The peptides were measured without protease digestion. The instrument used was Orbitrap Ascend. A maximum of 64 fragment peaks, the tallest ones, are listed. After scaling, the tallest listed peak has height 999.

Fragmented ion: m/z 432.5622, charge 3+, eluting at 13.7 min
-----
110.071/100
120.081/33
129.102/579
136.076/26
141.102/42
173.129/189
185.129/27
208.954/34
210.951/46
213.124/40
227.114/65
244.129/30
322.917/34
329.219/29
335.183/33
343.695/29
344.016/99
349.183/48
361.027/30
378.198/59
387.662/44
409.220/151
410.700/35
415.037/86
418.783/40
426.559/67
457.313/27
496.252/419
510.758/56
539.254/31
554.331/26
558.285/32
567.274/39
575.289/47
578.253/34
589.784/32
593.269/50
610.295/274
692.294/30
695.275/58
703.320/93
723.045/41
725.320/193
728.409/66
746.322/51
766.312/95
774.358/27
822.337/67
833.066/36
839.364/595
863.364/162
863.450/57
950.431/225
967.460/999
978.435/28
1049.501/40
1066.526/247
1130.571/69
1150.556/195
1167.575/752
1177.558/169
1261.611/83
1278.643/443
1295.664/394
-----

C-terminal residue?
The residue is phenylalanine (F).

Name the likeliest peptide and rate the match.
KTVKNDNSSRF
Confidence: firm

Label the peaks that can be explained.
F immonium 120.081, b2-NH3 213.124, b3 329.219, b6-NH3++ 335.183, b6++ 343.695, y3 409.220, precursor-H2O+++ 426.559, b4 457.313, y4 496.252, b5-NH3 554.331, y10-H2O++ 575.289, y5-NH3 593.269, y5 610.295, y6 725.320, y7-NH3 822.337, y7 839.364, y8-NH3 950.431, y8 967.460, y9-NH3 1049.501, y9 1066.526, y10-NH3 1150.556, y10 1167.575, precursor 1295.664